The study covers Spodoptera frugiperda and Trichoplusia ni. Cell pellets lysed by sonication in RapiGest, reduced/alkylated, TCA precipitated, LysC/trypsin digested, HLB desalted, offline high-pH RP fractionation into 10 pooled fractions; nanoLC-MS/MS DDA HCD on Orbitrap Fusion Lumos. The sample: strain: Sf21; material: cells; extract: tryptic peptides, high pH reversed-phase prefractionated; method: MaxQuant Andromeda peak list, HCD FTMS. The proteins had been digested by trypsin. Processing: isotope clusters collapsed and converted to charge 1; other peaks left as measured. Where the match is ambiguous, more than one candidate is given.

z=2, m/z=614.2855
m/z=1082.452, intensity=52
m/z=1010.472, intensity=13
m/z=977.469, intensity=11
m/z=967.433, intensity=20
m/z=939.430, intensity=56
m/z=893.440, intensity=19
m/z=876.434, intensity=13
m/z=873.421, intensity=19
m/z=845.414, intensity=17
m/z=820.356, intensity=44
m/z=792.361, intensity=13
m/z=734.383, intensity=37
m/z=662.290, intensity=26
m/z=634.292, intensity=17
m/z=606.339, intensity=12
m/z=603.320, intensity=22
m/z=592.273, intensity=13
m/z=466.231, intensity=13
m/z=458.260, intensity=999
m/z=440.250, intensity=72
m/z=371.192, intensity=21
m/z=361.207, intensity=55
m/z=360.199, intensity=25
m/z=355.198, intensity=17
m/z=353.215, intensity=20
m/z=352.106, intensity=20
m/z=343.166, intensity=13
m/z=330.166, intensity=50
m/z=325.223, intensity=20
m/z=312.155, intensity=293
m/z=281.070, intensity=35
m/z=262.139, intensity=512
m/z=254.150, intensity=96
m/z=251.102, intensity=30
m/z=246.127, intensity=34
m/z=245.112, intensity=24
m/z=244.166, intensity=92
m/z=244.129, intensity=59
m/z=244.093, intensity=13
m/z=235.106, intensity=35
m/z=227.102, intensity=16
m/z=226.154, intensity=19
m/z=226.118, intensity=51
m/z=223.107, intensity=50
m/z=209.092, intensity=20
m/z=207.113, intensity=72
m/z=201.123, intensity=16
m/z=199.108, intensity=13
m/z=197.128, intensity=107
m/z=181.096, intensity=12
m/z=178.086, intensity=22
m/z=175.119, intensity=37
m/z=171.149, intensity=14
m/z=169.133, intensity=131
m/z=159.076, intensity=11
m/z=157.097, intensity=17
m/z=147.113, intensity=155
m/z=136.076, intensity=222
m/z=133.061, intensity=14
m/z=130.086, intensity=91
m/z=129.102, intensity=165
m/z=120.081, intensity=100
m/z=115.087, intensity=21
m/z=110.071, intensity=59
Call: YSDQGAFSQPK - very likely
Modified residues: none | Calculated mass: 1226.5568 Da | Share of listed intensity explained: 23% | Backbone bonds with an ion: 4 of 10 | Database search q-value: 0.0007
Marked peaks: immonium Y 136.076, y1-H2O+ 129.102, y1+ 147.113, immonium F 120.081, y2+ 244.166, y1-NH3+ 130.086, a2+ 223.107, y7+ 734.383, b2+ 251.102, y2-H2O+ 226.154, y8-NH3+ 845.414, y3-NH3+ 355.198, y9+ 977.469